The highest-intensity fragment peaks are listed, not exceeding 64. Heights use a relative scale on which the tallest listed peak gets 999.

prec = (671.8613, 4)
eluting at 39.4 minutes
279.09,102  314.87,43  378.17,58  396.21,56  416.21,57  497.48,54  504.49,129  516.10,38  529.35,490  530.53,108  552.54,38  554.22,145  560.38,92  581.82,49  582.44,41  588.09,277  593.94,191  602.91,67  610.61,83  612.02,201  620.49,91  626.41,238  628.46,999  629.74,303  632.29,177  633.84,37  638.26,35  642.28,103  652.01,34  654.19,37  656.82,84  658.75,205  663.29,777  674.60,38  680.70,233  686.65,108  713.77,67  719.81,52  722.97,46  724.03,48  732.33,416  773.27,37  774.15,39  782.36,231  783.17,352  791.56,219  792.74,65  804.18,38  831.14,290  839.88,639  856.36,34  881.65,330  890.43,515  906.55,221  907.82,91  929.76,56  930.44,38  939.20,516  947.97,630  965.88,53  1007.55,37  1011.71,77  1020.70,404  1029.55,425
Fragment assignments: b4 628.46 | y14²⁺ 839.88 | y16²⁺ 947.97 | y15²⁺ 890.43 | b3 529.35 | y12²⁺ 732.33 | y13²⁺ 782.36 | b6 906.55 | b5 791.56 | b9²⁺ 612.02 | y15³⁺ 593.94 | y16³⁺ 632.29 | b7²⁺ 504.49 | b3 M+1 530.53 | y17³⁺ 686.65 | y5 642.28 | y14³⁺ 560.38 | y10²⁺ 610.61 | b5 M+1 792.74 | b2 416.21 | y8²⁺ 497.48 | b7 1007.55 | y7 856.36
Candidates:
  (tmt)-SVIVYDTNTENILHTLTQHTR (confidence 99%)
Formula: C114[13C]4H191N32[15N]O38 | Calculated monoisotopic mass: 2683.4132 Da | Precursor mass error: +1.1 ppm | Explained intensity: 49% | Backbone bonds with an ion: 12 of 20 | From protein: WD repeat, SAM and U-box domain-containing protein 1 (WDSUB1, Q8N9V3) | Residues: 262-282 | Taxon: Homo sapiens | Residues whose order the peaks leave open: S1-V2, E10-N11, T15-L16, T17-R21

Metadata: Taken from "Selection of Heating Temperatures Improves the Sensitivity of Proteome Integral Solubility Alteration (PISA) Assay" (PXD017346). Biological source: Homo sapiens. Experimental condition: material: cell line lysate. The peptides result from digestion with trypsin. How were the spectra acquired? On Orbitrap Fusion, using CID. Expect fragment mass errors of up to 0.5 m/z.